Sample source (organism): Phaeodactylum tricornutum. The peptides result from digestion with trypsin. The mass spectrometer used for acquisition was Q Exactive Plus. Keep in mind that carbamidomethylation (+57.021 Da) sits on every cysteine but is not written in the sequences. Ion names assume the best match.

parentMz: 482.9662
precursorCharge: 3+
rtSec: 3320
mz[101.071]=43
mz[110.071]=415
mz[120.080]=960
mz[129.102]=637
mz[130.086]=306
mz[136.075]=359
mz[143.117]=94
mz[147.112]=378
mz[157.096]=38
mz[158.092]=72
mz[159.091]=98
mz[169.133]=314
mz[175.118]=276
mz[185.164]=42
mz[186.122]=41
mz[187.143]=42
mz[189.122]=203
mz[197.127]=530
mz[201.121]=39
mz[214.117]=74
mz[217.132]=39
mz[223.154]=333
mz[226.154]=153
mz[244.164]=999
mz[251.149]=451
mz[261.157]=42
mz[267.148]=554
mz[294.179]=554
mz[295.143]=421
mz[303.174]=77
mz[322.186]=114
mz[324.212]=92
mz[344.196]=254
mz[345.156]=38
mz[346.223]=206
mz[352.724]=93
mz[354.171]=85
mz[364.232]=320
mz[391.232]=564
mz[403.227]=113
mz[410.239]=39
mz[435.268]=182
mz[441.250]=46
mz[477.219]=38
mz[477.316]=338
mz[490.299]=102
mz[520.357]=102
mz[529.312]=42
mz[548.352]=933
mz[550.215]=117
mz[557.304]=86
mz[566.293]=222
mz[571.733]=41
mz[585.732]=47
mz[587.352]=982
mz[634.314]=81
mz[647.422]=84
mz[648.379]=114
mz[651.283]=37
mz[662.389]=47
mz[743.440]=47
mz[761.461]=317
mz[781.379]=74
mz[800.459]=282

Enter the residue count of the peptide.
The peptide is 14 residues long.

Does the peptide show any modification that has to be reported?
No, none.

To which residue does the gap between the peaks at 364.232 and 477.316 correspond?
Observed difference: 113.084. Matching residue: leucine or isoleucine (L/I). Residue mass: 113.084.

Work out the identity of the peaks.
110.071 = immonium H, 120.080 = immonium F, 129.102 = y1-H2O, 130.086 = y1-NH3, 147.112 = y1, 157.096 = int(VG), 169.133 = int(VP-CO), 197.127 = int(VP), 214.117 = int(VGG), 223.154 = a2, 226.154 = y2-H2O, 244.164 = y2, 251.149 = b2, 294.179 = y5 2+, 324.212 = b6 2+, 344.196 = int(PVF), 346.223 = b3-H2O, 352.724 = b7 2+, 364.232 = b3, 391.232 = y3, 441.250 = int(PVFP), 477.316 = b4, 490.299 = y4, 520.357 = a5, 548.352 = b5, 587.352 = y5, 647.422 = b6, 743.440 = y7, 761.461 = b8, 800.459 = y8

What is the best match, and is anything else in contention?
HILIAVGGVPVFPK - secure, 99%

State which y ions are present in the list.
y1, y2, y3, y4, y5, y7 and y8.

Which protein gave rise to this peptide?
Glutathione reductase (Gsr_2, B7FZC3), residues 147 to 160.

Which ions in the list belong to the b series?
b2, b3, b4, b5, b6, b7 and b8.